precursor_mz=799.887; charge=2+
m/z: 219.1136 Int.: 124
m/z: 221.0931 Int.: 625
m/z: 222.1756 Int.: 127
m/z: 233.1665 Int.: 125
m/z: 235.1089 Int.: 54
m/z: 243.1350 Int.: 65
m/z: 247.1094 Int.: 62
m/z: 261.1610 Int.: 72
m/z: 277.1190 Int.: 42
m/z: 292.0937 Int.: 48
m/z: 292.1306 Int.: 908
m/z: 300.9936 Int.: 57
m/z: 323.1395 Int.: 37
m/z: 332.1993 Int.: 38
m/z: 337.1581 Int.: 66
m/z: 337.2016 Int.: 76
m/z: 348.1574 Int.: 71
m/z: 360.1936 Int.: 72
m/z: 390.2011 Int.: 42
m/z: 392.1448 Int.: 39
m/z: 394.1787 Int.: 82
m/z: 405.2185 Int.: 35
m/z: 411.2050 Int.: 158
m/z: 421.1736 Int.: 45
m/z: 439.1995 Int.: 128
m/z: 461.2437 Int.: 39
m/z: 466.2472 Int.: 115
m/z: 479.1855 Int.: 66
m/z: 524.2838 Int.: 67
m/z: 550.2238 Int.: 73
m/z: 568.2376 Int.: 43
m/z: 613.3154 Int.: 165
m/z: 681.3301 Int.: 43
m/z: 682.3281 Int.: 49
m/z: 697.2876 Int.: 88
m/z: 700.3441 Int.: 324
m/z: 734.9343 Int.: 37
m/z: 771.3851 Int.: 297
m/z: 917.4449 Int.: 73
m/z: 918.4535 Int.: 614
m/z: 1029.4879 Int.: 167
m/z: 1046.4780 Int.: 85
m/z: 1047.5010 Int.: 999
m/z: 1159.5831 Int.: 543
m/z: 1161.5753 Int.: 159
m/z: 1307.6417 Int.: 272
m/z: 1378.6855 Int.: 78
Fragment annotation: 222.1756 = y2 +AK(+4.03) | 337.2016 = y3 +D | 466.2472 = y4 +E | 613.3154 = y5 +F | 700.3441 = y6 +S | 771.3851 = y7 +A | 918.4535 = y8 +F | 1047.5010 = y9 +E | 1307.6417 = y11 +FI | 1378.6855 = y12 +A | 221.0931 = b2 +GY | 292.1306 = b3 +A | 439.1995 = b4 +F | 681.3301 = b6 +IE | 1029.4879 = y9-H2O | 411.2050 = a4 | 219.1136 = int AF | 233.1665 = int FI-CO | 235.1089 = int YA | 243.1350 = int IE | 261.1610 = int FI | 277.1190 = int EF | 332.1993 = int AFI | 348.1574 = int EFA | 390.2011 = int FIE | 392.1448 = int FED | 461.2437 = int AFIE
ID: GYAFIEFASFEDAK(+4.03) - 0.99
PTMs: a SILAC label on K14
Formula: C76H99[2H]4N15O23
Bond coverage: 11 of 13
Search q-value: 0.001
From protein: Nucleolin (NCL, P19338)
Location: 524-537
Species: Homo sapiens
Precursor neutral mass: 1597.759 Da

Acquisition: Sample origin: Homo sapiens. Protease for the digest: trypsin. Instrument for these spectra: Q Exactive HF-X. Charge deconvolution was applied to those fragments whose charge was readable.